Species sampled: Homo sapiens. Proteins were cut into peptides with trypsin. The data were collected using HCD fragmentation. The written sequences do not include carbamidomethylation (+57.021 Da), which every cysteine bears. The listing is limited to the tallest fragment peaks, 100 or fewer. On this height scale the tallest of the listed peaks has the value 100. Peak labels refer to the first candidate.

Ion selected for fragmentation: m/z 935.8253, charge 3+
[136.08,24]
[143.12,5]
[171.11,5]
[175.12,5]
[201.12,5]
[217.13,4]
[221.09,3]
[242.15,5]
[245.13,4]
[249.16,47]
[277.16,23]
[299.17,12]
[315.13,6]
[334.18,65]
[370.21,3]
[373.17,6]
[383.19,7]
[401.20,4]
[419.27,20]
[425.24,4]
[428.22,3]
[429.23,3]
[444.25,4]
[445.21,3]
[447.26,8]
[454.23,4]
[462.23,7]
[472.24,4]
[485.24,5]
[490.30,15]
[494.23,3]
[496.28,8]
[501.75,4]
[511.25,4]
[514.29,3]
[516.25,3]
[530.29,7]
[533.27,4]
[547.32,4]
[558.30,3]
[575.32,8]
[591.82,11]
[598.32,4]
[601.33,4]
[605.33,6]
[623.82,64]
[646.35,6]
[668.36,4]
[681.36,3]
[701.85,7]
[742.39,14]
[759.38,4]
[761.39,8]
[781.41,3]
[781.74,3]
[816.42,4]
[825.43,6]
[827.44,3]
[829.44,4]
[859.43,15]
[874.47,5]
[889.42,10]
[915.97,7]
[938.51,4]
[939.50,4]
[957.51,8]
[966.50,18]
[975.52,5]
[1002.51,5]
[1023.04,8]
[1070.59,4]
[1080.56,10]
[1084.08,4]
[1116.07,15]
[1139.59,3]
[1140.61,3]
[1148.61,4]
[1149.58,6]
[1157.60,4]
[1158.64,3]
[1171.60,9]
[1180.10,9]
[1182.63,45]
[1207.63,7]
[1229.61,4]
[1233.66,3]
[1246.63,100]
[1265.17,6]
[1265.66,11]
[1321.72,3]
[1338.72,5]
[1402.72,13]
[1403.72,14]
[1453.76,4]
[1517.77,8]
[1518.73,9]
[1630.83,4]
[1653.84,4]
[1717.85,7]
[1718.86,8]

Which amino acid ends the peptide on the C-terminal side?
Arginine, written R.

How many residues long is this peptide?
Number of residues: 25.

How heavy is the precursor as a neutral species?
2804.454 Da, i.e. (m/z − 1.00728) × 3.

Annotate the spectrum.
136.08 Imm-Y, 143.12 internal GL-CO, 171.11 internal GL, 175.12 y1, 201.12 internal IS, 217.13 internal PF-CO, 221.09 internal YG, 242.15 internal LQ, 245.13 internal PF, 249.16 a2, 277.16 b2, 299.17 internal GLQ, 315.13 internal QAD, 334.18 b3, 370.21 internal GLQA, 373.17 internal SLDG, 401.20 internal ADIT, 419.27 a4, 428.22 internal LQAD, 445.21 y7^2, 447.26 b4, 462.23 internal YGLQ, 490.30 y4, 501.75 y8^2, 547.32 a5, 558.30 b5-NH3, 575.32 b5, 591.82 y10-CH4SO^2, 605.33 y5, 623.82 y10^2, 646.35 b6, 701.85 y12^2, 742.39 y6, 759.38 y13^2, 761.39 b7, 825.43 y7-CH4SO, 827.44 y15-CH4SO^2, 859.43 y15^2, 874.47 b8, 889.42 y7, 915.97 y16^2, 938.51 y8-CH4SO, 957.51 b9-H2O, 966.50 y17^2, 975.52 b9, 1002.51 y8, 1023.04 y18^2, 1070.59 b10-H2O, 1080.56 y19^2, 1084.08 y20-CH4SO^2, 1116.07 y20^2, 1149.58 y9, 1171.60 y21-NH3^2, 1180.10 y21^2, 1182.63 y10-CH4SO, 1229.61 y10-NH3, 1246.63 y10, 1265.17 y23^2, 1338.72 y12-CH4SO, 1402.72 y12, 1403.72 y12 13C, 1630.83 y14, 1717.85 y15, 1718.86 y15 13C

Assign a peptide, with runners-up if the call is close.
LYGLQADITISLDGVPFLM(+15.99)HDTTLR
Probability: 99%
Not ruled out: none close

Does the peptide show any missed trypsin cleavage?
Count: 0.

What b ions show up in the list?
b2, b3, b4, b5, b6, b7, b8 and b9.

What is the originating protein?
Glycerophosphodiester phosphodiesterase domain-containing protein 5 (GDPD5, Q8WTR4), residues 256 to 280.